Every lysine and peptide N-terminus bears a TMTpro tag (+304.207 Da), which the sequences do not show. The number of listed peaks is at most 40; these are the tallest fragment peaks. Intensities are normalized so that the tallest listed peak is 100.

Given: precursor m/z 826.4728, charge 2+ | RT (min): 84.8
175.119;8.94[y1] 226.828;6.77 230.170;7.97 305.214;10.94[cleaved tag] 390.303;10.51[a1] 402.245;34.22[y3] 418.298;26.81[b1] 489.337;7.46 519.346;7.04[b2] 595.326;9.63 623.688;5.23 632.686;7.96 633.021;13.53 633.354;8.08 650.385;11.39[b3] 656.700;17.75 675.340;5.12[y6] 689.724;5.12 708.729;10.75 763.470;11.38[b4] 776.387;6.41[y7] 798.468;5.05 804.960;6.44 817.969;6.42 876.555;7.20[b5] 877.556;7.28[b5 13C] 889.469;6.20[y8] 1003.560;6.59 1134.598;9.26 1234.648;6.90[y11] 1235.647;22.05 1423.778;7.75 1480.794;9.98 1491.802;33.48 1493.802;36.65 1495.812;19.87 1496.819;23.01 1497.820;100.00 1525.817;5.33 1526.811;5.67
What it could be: {"LTMLLTGTDNIR": 0.99}
PTMs: only the fixed ones | Elemental formula: C65[13C]7H127N17[15N]2O22S | Precursor neutral mass: 1650.931 Da

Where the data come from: The digesting enzyme was trypsin. Spectra were acquired on Orbitrap Fusion Lumos.